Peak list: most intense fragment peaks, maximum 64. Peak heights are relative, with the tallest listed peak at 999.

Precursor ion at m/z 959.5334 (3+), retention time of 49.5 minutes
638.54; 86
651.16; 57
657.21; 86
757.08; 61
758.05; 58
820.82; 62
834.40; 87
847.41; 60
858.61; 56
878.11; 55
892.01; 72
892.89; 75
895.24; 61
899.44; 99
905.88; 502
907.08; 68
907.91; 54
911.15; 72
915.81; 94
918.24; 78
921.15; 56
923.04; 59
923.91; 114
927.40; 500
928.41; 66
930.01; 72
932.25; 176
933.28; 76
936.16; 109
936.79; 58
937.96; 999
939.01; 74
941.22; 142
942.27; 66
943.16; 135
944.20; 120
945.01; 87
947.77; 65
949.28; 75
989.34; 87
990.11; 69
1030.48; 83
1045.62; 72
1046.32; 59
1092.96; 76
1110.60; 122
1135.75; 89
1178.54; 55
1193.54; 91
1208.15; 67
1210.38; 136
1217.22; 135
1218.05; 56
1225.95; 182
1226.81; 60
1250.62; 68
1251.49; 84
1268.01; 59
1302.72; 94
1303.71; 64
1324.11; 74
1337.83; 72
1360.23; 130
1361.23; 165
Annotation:
847.41 y3
923.91 y11(2+)
989.34 y12(2+)
1110.60 y14(2+)
657.21 b4
899.44 b6
1030.48 b7
1193.54 b8
1250.62 b9
1251.49 b17(2+)
What it could be:
  (tmt)-IAQDLEMYGINYFEIK(tmt)NK(tmt) (probable)
Calculated monoisotopic mass: 2875.5762 Da; Error: +0.7 ppm; Intensity explained: 13%; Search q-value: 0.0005; Measured neutral mass: 2875.578 Da

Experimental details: Organism(s): Homo sapiens. Sample details: material: cultured cells (cell lysate); medium: RPMI with 10% FBS. Protease used: trypsin. Spectra from Orbitrap Fusion Lumos, fragmentation method CID. Expect fragment mass errors of up to 0.5 m/z.